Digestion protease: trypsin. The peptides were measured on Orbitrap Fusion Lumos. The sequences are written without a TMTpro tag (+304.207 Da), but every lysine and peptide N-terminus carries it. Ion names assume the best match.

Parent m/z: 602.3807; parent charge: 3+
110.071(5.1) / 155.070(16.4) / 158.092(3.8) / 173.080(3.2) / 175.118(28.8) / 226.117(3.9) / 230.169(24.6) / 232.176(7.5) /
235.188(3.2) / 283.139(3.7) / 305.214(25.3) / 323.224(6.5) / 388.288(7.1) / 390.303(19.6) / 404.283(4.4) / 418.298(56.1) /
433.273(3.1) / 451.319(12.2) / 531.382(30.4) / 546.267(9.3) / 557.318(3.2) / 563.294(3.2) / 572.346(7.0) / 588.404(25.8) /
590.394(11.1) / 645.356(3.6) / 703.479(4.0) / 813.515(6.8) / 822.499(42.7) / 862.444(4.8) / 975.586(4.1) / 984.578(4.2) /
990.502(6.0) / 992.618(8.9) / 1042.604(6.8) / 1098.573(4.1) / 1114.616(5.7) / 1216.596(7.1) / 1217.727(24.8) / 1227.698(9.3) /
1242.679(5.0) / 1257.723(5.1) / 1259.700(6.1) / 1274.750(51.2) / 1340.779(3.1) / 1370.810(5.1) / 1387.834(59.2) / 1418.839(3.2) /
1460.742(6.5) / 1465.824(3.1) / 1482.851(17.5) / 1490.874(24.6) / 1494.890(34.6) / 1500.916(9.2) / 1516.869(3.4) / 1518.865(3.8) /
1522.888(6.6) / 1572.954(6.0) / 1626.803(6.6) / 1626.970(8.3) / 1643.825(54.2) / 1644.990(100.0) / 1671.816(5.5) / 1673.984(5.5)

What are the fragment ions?
ion	m/z
y10	1387.834
b1	418.298
y9	1274.750
b2	531.382
y1	175.118
b3	588.404
whole tag	305.214
y8	1217.727
a1	390.303
y2-NH3	590.394
y6	992.618
b5	813.515
y9-NH3	1257.723
y10-NH3	1370.810
b7	984.578
y6-NH3	975.586
y3-NH3	703.479
y1-NH3	158.092
int(GPQ)	283.139

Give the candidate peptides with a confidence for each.
* ILGPQGNTIKR, probability 99%

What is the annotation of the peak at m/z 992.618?
At m/z 992.618: y6, corresponding to the last 6 residues (GNTIKR), charge 1+.

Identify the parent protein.
KH domain-containing, RNA-binding, signal transduction-associated protein 1 (Khdrbs1, Q60749), residues 176 to 186.

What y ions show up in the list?
y1, y6, y8, y9 and y10.